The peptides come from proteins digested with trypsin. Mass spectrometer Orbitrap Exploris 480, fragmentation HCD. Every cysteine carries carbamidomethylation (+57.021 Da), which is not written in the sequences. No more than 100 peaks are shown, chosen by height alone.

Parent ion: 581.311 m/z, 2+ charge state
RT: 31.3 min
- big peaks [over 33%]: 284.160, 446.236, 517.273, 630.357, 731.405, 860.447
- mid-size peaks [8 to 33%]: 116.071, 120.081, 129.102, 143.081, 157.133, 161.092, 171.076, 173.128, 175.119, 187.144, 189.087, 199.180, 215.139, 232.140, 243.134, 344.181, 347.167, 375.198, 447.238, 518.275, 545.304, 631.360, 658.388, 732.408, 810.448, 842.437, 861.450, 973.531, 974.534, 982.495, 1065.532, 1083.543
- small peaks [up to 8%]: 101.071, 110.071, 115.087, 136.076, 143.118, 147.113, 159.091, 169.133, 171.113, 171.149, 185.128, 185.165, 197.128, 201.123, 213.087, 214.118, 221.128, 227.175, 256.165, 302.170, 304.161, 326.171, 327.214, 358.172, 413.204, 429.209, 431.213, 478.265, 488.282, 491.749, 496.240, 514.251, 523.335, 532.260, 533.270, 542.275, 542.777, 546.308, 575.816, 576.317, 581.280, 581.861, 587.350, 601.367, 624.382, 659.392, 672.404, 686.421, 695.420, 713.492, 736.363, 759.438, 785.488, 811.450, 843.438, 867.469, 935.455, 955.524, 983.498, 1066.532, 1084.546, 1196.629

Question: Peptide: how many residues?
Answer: It has 11 residues.

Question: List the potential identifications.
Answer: STIETLAAAER
Probability: 99%

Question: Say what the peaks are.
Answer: 860.45 -> y(8), 731.41 -> y(7), 517.27 -> y(5), 446.24 -> y(4), 630.36 -> y(6), 284.16 -> b(3)-18, 973.53 -> y(9), 861.45 -> y(8) isotope, 189.09 -> b(2), 732.41 -> y(7) isotope, 175.12 -> y(1), 842.44 -> y(8)-18, 243.13 -> int. IE, 215.14 -> int. TI, 161.09 -> a(2), 187.14 -> int. TI-28, 143.08 -> int. AA, 375.20 -> y(3), 171.08 -> b(2)-18, 974.53 -> y(9) isotope, 157.13 -> int. LA-28, 518.28 -> y(5) isotope, 447.24 -> y(4) isotope, 631.36 -> y(6) isotope, 344.18 -> int. TIE, 185.13 -> int. LA, 326.17 -> int. TIE-18, 302.17 -> b(3), 115.09 -> int. AA-28, 514.25 -> b(5)-18, 431.21 -> b(4), 256.17 -> int. LAA, 843.44 -> y(8)-18 isotope, 478.27 -> y(9)-18^2+, 197.13 -> int. TI-18, 413.20 -> b(4)-18, 304.16 -> y(2), 955.52 -> y(9)-18, 214.12 -> int. AAA, 429.21 -> y(4)-17, 358.17 -> y(3)-17, 532.26 -> b(5)

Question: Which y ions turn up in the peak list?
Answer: y1, y2, y3, y4, y5, y6, y7, y8 and y9.

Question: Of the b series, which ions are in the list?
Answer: b2, b3, b4 and b5.